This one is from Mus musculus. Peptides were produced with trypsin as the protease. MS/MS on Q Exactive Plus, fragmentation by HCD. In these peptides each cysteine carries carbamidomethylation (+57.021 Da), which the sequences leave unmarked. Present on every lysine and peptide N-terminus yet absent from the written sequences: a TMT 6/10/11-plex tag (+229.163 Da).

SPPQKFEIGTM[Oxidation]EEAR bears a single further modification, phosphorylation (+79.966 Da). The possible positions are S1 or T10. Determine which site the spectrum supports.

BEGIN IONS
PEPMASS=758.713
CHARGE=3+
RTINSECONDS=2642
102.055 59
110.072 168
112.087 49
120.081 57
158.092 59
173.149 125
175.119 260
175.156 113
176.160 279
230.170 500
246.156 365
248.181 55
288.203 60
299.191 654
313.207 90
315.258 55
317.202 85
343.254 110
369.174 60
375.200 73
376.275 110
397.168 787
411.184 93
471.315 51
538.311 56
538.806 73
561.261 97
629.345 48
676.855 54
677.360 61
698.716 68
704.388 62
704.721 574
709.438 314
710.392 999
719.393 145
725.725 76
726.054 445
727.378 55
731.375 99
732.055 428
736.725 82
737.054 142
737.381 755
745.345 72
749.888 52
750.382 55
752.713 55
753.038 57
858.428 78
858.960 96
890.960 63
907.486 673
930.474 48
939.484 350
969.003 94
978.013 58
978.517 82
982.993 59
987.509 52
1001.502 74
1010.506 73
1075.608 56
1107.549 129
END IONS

The evidence from b1 at 397.168, y13++ at 890.960 and y14++ at 939.484 fits S1 and not T10. The site is S1, that is, S[Phospho]PPQKFEIGTM[Oxidation]EEAR.

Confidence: 0.99
Fragment matches:
102.055 → E immonium
112.087 → R-NH3 immonium
120.081 → F immonium
158.092 → y1-NH3
175.119 → y1
230.170 → cleaved tag
246.156 → y2
369.174 → a1
375.200 → y3
397.168 → b1
676.855 → b7++
677.360 → b7++ 13C
726.054 → p-H3PO4+++
737.381 → p-CH4SO+++
745.345 → y7-CH4SO
752.713 → p-H2O+++
753.038 → p-NH3+++
858.428 → y8-CH4SO
858.960 → y13-CH4SO++
890.960 → y13++
907.486 → y14-CH4SO++
930.474 → y14-H2O++
939.484 → y14++